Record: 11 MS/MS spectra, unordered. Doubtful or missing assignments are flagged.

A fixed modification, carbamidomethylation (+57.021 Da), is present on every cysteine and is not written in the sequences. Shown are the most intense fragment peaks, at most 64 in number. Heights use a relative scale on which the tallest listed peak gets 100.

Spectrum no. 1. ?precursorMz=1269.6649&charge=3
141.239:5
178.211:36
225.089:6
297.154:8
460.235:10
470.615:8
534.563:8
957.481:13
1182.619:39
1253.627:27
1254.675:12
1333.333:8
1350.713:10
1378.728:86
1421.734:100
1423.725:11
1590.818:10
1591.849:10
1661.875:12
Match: RVTEAVSPAEAAPVPDAPQLSVTVPAPAQPEVATPTDK
Assignment confidence: uncertain
Alternative assignments: none found
What each peak is: 297.154 APQ internal; 460.235 y4; 957.481 y9; 1182.619 b12; 1253.627 y12; 1378.728 b14; 1421.734 y14; 1590.818 b16; 1661.875 b17

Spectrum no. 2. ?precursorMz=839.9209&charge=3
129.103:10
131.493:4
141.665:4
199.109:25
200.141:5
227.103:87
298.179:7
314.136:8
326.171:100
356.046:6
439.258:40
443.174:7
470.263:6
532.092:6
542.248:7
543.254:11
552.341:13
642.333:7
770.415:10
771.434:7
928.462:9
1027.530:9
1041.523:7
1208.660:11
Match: unidentified

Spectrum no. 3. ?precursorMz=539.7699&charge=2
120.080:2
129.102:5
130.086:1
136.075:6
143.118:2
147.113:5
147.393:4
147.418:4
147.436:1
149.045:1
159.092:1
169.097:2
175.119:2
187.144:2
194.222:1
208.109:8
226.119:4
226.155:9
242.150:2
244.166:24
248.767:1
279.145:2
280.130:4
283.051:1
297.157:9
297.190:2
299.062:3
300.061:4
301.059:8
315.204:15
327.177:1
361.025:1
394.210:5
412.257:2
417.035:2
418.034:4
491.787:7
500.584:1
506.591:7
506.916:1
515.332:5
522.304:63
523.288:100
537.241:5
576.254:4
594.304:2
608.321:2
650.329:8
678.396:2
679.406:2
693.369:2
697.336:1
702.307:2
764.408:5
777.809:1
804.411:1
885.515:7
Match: unidentified

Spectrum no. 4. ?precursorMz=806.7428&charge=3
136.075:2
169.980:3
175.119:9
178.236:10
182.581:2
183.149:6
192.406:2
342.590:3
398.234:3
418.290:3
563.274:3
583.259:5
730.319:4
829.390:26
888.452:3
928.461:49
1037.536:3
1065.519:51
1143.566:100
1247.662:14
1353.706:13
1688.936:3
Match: unknown

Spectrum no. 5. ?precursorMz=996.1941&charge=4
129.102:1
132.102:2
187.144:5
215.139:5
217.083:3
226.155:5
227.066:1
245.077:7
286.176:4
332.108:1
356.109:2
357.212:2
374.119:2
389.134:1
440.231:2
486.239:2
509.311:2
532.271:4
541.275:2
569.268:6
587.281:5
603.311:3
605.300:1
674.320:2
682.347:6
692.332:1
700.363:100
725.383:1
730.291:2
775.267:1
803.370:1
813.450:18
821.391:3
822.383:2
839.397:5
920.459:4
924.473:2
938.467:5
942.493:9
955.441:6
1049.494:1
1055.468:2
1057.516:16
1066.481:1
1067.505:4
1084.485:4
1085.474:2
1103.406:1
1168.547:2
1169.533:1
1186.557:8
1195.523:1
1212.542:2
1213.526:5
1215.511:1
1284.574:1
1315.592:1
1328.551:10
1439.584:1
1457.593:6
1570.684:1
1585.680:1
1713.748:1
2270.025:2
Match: TLAAM(+15.99)TSFVESDGEGAEPKPSVSEDDEEDELPARDEL
Assignment confidence: secure
Alternative assignments: none found
Formula: C165H257N41O71S
Precursor mass error: -0.2 ppm
Explained intensity: 80%
What each peak is: 132.102 y1; 187.144 a2; 215.139 b2; 217.083 ES internal; 226.155 PK internal; 227.066 ED-H2O internal; 245.077 ED internal; 286.176 b3; 332.108 ESD internal; 356.109 DEE-H2O internal; 357.212 b4; 374.119 DEE internal; 486.239 b5-H2O; 509.311 PKPSV internal; 532.271 y4; 569.268 PARDE internal; 587.281 b6-H2O; 603.311 y5; 605.300 b6; 674.320 b7-H2O; 682.347 y6-H2O; 692.332 b7; 700.363 y6; 813.450 y7; 821.391 b8-H2O; 839.397 b8; 920.459 b9-H2O; 924.473 y8-H2O; 938.467 b9; 942.493 y8; 1049.494 b10-H2O; 1057.516 y9; 1067.505 b10; 1168.547 y10-H2O; 1169.533 y10-NH3; 1186.557 y10; 1315.592 y11; 2270.025 y20

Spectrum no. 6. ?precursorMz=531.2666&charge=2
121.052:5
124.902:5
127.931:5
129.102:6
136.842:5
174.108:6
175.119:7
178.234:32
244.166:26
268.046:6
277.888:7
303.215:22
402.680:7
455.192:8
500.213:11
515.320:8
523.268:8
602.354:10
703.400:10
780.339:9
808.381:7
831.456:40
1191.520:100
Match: not identified

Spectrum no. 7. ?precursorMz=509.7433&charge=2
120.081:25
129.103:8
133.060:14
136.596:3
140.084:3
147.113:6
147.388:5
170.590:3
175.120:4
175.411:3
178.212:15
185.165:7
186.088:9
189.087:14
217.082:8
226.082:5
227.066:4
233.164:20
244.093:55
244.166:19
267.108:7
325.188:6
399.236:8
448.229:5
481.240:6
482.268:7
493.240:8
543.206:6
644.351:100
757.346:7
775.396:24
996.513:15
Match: DQMPVSWR
Assignment confidence: favoured
Alternative assignments: none found
What each peak is: 175.120 y1; 226.082 b2-H2O; 227.066 b2-NH3; 244.093 b2; 448.229 y3; 644.351 y5; 775.396 y6

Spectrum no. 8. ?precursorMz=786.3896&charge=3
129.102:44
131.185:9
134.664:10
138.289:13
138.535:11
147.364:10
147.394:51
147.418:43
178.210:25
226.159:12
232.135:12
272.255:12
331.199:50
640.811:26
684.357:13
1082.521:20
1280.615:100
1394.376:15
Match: KPTEAAKYTSTPETTTQFNNK
Assignment confidence: uncertain
Alternative assignments: none found
What each peak is: 129.102 y1-H2O; 226.159 b2; 640.811 y11++; 1082.521 y9; 1280.615 y11

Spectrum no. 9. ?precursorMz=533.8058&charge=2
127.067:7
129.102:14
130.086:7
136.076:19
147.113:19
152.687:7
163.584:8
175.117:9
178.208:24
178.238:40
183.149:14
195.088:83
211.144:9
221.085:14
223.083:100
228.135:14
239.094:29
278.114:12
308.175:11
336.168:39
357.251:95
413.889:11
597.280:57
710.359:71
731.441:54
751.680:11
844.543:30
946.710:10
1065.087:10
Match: YNRYLPLK
Assignment confidence: uncertain
Alternative assignments: none found
What each peak is: 129.102 y1-H2O; 130.086 y1-NH3; 136.076 Imm-Y; 147.113 y1; 278.114 b2; 357.251 y3; 597.280 b4; 710.359 b5

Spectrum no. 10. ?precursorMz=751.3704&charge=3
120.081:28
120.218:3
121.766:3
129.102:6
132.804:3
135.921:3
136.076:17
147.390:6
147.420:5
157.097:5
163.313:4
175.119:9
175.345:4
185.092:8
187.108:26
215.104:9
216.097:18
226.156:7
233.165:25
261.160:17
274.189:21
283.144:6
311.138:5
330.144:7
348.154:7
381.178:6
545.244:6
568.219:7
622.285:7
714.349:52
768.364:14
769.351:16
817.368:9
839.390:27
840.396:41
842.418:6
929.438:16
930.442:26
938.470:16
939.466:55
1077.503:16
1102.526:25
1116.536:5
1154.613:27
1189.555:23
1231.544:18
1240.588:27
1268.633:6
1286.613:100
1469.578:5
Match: unassigned

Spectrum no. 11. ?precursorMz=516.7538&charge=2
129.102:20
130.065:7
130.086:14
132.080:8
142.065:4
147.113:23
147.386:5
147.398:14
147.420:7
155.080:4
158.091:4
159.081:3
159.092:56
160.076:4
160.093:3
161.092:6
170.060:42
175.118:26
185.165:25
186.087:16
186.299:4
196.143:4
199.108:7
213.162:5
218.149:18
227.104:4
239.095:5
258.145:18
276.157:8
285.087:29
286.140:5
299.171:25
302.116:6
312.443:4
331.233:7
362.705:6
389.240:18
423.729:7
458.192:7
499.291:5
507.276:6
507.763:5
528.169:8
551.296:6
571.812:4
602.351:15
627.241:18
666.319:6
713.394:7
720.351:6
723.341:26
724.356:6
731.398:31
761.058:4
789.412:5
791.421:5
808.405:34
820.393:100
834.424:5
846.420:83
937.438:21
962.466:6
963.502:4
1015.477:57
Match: WDENVLEK
Assignment confidence: secure
Alternative assignments: none found
Formula: C46H69N11O16
Precursor mass error: +0.7 ppm
Explained intensity: 35%
What each peak is: 129.102 y1-H2O; 130.086 y1-NH3; 147.113 y1; 159.092 Imm-W; 160.093 Imm-W 13C; 258.145 y2-H2O; 276.157 y2; 302.116 b2; 389.240 y3; 458.192 DENV internal; 528.169 b4-NH3; 602.351 y5; 627.241 b5-NH3; 731.398 y6; 846.420 y7

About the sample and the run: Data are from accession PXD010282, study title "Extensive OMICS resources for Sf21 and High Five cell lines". Species in the dataset: Spodoptera frugiperda and Trichoplusia ni. For digestion, trypsin was used. Fragment peaks have been charge-reduced to 1+ wherever their charge could be determined.